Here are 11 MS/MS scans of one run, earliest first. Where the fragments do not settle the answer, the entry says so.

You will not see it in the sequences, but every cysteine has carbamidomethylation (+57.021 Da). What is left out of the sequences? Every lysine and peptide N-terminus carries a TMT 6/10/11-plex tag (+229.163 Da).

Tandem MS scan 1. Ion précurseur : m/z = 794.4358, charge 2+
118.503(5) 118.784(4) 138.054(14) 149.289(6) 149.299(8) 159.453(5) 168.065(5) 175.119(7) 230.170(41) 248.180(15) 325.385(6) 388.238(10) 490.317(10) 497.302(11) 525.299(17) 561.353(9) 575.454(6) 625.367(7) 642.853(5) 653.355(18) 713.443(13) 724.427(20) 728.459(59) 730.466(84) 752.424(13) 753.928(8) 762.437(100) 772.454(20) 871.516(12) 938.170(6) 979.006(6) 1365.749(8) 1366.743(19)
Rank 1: GTHQVM(ox)QANK 90%
Ion assignments:
118.503(5)(unassigned) 118.784(4)(unassigned) 138.054(14)(unassigned) 149.289(6)(unassigned) 149.299(8)(unassigned) 159.453(5)(unassigned) 168.065(5)(unassigned) 175.119(7)(unassigned) 230.170(41)(intact tag) 248.180(15)(unassigned) 325.385(6)(unassigned) 388.238(10)(b2) 490.317(10)(y2) 497.302(11)(a3) 525.299(17)(b3) 561.353(9)(y3) 575.454(6)(unassigned) 625.367(7)(unassigned) 642.853(5)(unassigned) 653.355(18)(b4) 713.443(13)(unassigned) 724.427(20)(a5) 728.459(59)(unassigned) 730.466(84)(unassigned) 752.424(13)(b5) 753.928(8)(unassigned) 762.437(100)(precursor-CH4SO++) 772.454(20)(y5-CH4SO) 871.516(12)(y6-CH4SO) 938.170(6)(unassigned) 979.006(6)(unassigned) 1365.749(8)(unassigned) 1366.743(19)(unassigned)

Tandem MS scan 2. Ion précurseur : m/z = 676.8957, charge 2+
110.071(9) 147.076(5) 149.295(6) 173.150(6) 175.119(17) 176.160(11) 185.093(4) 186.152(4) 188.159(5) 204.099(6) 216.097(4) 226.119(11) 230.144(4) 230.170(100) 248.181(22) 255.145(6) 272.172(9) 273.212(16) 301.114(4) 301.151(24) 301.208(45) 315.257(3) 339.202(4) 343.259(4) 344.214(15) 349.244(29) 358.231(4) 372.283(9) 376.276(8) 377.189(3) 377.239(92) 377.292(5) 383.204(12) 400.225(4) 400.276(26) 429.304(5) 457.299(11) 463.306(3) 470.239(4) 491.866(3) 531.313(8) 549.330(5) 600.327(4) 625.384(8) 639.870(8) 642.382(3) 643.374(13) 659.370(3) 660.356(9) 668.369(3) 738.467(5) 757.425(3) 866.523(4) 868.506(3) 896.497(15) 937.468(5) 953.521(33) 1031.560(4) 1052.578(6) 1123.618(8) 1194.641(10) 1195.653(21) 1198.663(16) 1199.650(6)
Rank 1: AVPQLQSPQR 85%
Ion assignments:
110.071(9)(unassigned) 147.076(5)(unassigned) 149.295(6)(unassigned) 173.150(6)(unassigned) 175.119(17)(y1) 176.160(11)(unassigned) 185.093(4)(unassigned) 186.152(4)(unassigned) 188.159(5)(unassigned) 204.099(6)(unassigned) 216.097(4)(unassigned) 226.119(11)(unassigned) 230.144(4)(unassigned) 230.170(100)(intact tag) 248.181(22)(unassigned) 255.145(6)(unassigned) 272.172(9)(unassigned) 273.212(16)(a1) 301.114(4)(unassigned) 301.151(24)(unassigned) 301.208(45)(b1) 315.257(3)(unassigned) 339.202(4)(PQL internal) 343.259(4)(unassigned) 344.214(15)(unassigned) 349.244(29)(unassigned) 358.231(4)(unassigned) 372.283(9)(a2) 376.276(8)(unassigned) 377.189(3)(unassigned) 377.239(92)(unassigned) 377.292(5)(unassigned) 383.204(12)(y3-NH3) 400.225(4)(y3) 400.276(26)(b2) 429.304(5)(unassigned) 457.299(11)(unassigned) 463.306(3)(unassigned) 470.239(4)(y4-NH3) 491.866(3)(unassigned) 531.313(8)(unassigned) 549.330(5)(unassigned) 600.327(4)(unassigned) 625.384(8)(b4) 639.870(8)(unassigned) 642.382(3)(unassigned) 643.374(13)(unassigned) 659.370(3)(unassigned) 660.356(9)(unassigned) 668.369(3)(unassigned) 738.467(5)(b5) 757.425(3)(unassigned) 866.523(4)(b6) 868.506(3)(unassigned) 896.497(15)(unassigned) 937.468(5)(unassigned) 953.521(33)(y8) 1031.560(4)(unassigned) 1052.578(6)(y9) 1123.618(8)(unassigned) 1194.641(10)(unassigned) 1195.653(21)(unassigned) 1198.663(16)(unassigned) 1199.650(6)(unassigned)

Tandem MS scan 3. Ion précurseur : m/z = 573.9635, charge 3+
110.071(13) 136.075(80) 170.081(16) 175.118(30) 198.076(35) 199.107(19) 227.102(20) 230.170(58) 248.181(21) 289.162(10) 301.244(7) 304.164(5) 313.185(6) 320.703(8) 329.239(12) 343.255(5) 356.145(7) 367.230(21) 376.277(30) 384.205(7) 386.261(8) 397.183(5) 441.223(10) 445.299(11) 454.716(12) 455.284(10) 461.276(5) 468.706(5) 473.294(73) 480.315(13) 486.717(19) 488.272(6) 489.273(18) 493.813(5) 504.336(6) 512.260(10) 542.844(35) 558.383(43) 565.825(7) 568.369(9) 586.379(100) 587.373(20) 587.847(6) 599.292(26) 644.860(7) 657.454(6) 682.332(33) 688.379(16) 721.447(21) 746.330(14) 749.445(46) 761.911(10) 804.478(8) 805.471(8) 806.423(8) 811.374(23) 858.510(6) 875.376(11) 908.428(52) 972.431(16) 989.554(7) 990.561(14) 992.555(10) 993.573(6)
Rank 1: no peptide assigned

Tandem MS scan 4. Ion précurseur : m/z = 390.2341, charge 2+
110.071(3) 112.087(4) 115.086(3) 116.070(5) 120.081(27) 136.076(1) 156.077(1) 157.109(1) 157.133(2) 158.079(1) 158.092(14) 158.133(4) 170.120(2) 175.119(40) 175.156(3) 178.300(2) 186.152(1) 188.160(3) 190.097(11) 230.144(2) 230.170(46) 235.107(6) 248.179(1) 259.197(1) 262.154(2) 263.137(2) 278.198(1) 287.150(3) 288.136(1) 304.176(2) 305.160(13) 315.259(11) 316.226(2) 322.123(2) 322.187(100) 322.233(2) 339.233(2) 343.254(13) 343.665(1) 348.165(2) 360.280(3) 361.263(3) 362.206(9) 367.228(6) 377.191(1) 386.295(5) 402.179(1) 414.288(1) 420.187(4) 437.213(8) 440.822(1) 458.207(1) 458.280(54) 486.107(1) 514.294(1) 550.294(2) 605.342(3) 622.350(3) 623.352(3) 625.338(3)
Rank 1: no confident match

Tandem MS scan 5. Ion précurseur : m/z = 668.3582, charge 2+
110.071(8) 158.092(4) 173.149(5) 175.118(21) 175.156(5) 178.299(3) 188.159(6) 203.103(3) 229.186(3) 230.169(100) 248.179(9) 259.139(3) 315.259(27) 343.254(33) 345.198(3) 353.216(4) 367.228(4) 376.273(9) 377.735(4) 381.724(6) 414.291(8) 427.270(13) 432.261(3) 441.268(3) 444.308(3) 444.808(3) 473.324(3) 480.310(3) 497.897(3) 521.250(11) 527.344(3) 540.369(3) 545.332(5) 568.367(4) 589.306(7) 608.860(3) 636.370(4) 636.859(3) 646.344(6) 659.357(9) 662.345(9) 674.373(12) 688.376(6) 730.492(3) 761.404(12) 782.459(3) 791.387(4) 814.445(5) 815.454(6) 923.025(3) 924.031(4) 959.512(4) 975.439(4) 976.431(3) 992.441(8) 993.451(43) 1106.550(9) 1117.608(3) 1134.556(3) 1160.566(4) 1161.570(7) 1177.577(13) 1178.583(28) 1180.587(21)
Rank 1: LAMESPTTTR 90%
Ion assignments:
110.071(8)(unassigned) 158.092(4)(y1-NH3) 173.149(5)(unassigned) 175.118(21)(y1) 175.156(5)(unassigned) 178.299(3)(unassigned) 188.159(6)(unassigned) 203.103(3)(unassigned) 229.186(3)(unassigned) 230.169(100)(intact tag) 248.179(9)(unassigned) 259.139(3)(y2-NH3) 315.259(27)(a1) 343.254(33)(b1) 345.198(3)(unassigned) 353.216(4)(unassigned) 367.228(4)(unassigned) 376.273(9)(unassigned) 377.735(4)(unassigned) 381.724(6)(unassigned) 414.291(8)(b2) 427.270(13)(unassigned) 432.261(3)(unassigned) 441.268(3)(unassigned) 444.308(3)(unassigned) 444.808(3)(unassigned) 473.324(3)(unassigned) 480.310(3)(unassigned) 497.897(3)(unassigned) 521.250(11)(unassigned) 527.344(3)(unassigned) 540.369(3)(unassigned) 545.332(5)(b3) 568.367(4)(unassigned) 589.306(7)(unassigned) 608.860(3)(unassigned) 636.370(4)(unassigned) 636.859(3)(unassigned) 646.344(6)(unassigned) 659.357(9)(precursor-H2O++) 662.345(9)(y6) 674.373(12)(b4) 688.376(6)(unassigned) 730.492(3)(unassigned) 761.404(12)(b5) 782.459(3)(unassigned) 791.387(4)(y7) 814.445(5)(unassigned) 815.454(6)(unassigned) 923.025(3)(unassigned) 924.031(4)(unassigned) 959.512(4)(b7) 975.439(4)(unassigned) 976.431(3)(y9-NH3) 992.441(8)(unassigned) 993.451(43)(unassigned) 1106.550(9)(unassigned) 1117.608(3)(unassigned) 1134.556(3)(unassigned) 1160.566(4)(unassigned) 1161.570(7)(unassigned) 1177.577(13)(unassigned) 1178.583(28)(unassigned) 1180.587(21)(unassigned)

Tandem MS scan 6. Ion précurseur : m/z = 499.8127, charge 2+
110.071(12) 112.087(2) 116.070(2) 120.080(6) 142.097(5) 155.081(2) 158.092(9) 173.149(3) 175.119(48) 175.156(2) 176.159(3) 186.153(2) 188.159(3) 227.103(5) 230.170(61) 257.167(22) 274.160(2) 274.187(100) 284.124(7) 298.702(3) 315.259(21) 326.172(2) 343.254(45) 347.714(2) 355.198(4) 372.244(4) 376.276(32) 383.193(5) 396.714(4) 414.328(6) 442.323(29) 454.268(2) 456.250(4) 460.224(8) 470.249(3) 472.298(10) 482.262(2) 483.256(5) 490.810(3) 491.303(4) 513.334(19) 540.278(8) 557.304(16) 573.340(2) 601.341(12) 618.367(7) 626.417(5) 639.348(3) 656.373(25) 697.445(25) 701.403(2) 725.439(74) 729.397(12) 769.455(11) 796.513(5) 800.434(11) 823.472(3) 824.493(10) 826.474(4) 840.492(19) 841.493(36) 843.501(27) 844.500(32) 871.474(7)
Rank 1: no peptide assigned
Some peaks fit a peptide that may have been co-isolated: LEEQAALHK, charge 3, m/z 499.63; its peaks: y1 376.276, b2 472.298, y2 513.334, b3 601.341, y3 626.417, b4 729.397, b5 800.434, b6 871.474

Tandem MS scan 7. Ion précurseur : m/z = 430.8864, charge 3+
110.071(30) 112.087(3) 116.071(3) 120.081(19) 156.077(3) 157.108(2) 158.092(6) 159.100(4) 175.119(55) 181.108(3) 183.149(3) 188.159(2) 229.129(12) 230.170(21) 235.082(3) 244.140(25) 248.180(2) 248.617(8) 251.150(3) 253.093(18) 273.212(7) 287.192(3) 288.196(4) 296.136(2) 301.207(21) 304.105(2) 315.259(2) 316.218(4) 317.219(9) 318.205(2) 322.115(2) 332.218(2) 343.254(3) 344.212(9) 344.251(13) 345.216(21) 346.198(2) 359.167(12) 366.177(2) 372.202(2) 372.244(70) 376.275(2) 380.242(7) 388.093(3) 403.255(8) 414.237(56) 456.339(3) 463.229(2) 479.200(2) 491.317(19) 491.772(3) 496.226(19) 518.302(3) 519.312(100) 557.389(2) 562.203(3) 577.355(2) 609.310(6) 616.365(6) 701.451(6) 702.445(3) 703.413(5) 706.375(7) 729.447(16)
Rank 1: no confident match

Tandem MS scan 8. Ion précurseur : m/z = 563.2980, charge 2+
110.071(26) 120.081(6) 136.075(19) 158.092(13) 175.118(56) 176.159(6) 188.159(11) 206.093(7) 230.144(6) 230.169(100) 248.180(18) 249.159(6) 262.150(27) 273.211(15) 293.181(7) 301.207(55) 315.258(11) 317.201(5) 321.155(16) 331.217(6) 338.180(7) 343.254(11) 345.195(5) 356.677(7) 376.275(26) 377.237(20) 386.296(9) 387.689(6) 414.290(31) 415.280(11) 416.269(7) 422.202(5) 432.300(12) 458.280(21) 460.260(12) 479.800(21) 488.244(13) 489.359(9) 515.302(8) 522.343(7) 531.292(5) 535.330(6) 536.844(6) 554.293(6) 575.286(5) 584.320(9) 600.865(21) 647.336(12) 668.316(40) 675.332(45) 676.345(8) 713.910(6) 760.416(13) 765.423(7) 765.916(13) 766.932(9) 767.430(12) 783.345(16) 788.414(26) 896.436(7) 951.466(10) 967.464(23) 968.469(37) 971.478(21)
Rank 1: LDGCIYR 85%
Ion assignments:
110.071(26)(unassigned) 120.081(6)(unassigned) 136.075(19)(imm Y) 158.092(13)(y1-NH3) 175.118(56)(y1) 176.159(6)(unassigned) 188.159(11)(unassigned) 206.093(7)(unassigned) 230.144(6)(unassigned) 230.169(100)(intact tag) 248.180(18)(unassigned) 249.159(6)(unassigned) 262.150(27)(unassigned) 273.211(15)(unassigned) 293.181(7)(unassigned) 301.207(55)(unassigned) 315.258(11)(a1) 317.201(5)(unassigned) 321.155(16)(y2-NH3) 331.217(6)(unassigned) 338.180(7)(y2) 343.254(11)(b1) 345.195(5)(unassigned) 356.677(7)(unassigned) 376.275(26)(unassigned) 377.237(20)(unassigned) 386.296(9)(unassigned) 387.689(6)(unassigned) 414.290(31)(unassigned) 415.280(11)(unassigned) 416.269(7)(unassigned) 422.202(5)(unassigned) 432.300(12)(unassigned) 458.280(21)(b2) 460.260(12)(unassigned) 479.800(21)(unassigned) 488.244(13)(unassigned) 489.359(9)(unassigned) 515.302(8)(b3) 522.343(7)(unassigned) 531.292(5)(unassigned) 535.330(6)(unassigned) 536.844(6)(unassigned) 554.293(6)(precursor-H2O++) 575.286(5)(unassigned) 584.320(9)(unassigned) 600.865(21)(unassigned) 647.336(12)(a4) 668.316(40)(y5) 675.332(45)(b4) 676.345(8)(unassigned) 713.910(6)(unassigned) 760.416(13)(a5) 765.423(7)(unassigned) 765.916(13)(unassigned) 766.932(9)(unassigned) 767.430(12)(unassigned) 783.345(16)(y6) 788.414(26)(b5) 896.436(7)(unassigned) 951.466(10)(unassigned) 967.464(23)(unassigned) 968.469(37)(unassigned) 971.478(21)(unassigned)

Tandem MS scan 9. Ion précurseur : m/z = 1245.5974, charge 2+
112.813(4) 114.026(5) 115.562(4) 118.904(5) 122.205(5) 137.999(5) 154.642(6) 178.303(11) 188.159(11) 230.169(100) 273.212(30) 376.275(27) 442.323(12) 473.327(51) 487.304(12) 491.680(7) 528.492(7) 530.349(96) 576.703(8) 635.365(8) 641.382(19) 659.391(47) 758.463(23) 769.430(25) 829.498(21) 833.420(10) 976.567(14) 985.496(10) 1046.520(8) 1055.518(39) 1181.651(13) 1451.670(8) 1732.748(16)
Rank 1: no reliable match

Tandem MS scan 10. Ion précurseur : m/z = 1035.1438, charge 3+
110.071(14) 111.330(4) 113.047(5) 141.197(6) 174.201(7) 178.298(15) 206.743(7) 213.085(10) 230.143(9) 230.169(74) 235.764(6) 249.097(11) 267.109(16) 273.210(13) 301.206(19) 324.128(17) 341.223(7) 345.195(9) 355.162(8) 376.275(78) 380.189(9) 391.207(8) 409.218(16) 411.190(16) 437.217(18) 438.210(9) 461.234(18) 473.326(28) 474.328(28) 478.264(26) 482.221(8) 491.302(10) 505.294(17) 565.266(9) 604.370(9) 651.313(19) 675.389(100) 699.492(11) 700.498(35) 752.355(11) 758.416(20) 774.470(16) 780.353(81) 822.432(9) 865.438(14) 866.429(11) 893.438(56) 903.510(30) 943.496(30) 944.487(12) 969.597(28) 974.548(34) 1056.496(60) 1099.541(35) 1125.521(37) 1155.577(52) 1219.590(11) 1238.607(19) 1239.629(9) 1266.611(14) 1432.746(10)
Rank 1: unknown

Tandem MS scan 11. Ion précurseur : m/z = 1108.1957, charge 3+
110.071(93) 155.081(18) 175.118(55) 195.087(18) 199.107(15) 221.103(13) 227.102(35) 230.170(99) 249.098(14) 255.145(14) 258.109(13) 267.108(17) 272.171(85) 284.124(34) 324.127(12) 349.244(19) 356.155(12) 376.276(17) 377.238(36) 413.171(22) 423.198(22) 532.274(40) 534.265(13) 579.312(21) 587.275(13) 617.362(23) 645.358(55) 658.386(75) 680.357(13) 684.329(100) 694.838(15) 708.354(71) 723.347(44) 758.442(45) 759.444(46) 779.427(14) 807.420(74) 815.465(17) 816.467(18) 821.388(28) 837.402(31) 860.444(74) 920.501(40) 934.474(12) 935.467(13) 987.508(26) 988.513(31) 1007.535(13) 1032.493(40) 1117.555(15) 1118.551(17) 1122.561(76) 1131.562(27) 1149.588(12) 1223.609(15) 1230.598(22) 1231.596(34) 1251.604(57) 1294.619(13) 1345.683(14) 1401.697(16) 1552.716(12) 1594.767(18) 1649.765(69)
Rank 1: unknown

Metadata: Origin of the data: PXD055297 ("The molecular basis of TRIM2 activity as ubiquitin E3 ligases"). The study covers Homo sapiens and Mus musculus. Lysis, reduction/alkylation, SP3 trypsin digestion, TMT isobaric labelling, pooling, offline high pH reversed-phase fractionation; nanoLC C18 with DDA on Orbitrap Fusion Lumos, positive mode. Recorded for this sample: method: TMT isobaric labelling, high pH reversed-phase fractionation, nanoLC-MS/MS DDA; fraction: fraction 10. For digestion, trypsin was used. Fragmentation was done with HCD.